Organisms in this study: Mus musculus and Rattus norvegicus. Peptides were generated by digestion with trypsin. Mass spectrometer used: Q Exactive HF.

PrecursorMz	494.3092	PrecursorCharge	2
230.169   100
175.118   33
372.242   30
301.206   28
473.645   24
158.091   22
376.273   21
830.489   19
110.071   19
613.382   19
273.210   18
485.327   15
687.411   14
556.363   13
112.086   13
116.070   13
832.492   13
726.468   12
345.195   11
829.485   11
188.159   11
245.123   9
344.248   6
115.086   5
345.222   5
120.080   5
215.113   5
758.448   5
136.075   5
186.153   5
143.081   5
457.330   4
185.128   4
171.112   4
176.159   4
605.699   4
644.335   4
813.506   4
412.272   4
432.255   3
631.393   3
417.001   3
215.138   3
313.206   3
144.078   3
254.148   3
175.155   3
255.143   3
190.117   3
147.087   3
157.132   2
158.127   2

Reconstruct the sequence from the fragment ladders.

At charge 2+, a precursor m/z of 494.3092 gives a neutral mass of 986.604 Da.

In the y series, reading runs from the C-terminus and begins at water plus a proton (19.018):
y1 175.118: +156.100 = R
y? 432.255: +257.137 = a gap that fits R + T (order open)
y? 687.411: +255.156 = a gap that fits R + V (order open)
From the last y ion to the intact peptide (MH+): 300.20 = A with the terminal +229.16

b-ion ladder, read starting at the N-terminus, from a single proton (1.007):
b1 301.206: +300.199 = A with the terminal +229.16
b2 372.242: +71.036 = A
b3 485.327: +113.085 = L/I
b4 556.363: +71.036 = A
b5 613.382: +57.019 = G
b6 726.468: +113.086 = L/I
b7 813.506: +87.038 = S
Last b -> MH+ - H2O (whole peptide): 156.09 = R

Match = (+229.16)-AALAGLSR, mass (calc.) = 986.608 Da. Note that the steps do not separate L from I.

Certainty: 99%
Explained peaks: 112.086 = imm. R-17, 158.091 = y1-17, 175.118 = y1, 230.169 = tag ion, 245.123 = y2-17, 273.210 = a1, 301.206 = b1, 344.248 = a2, 372.242 = b2, 432.255 = y4, 457.330 = a3, 485.327 = b3, 556.363 = b4, 613.382 = b5, 687.411 = y7, 726.468 = b6, 813.506 = b7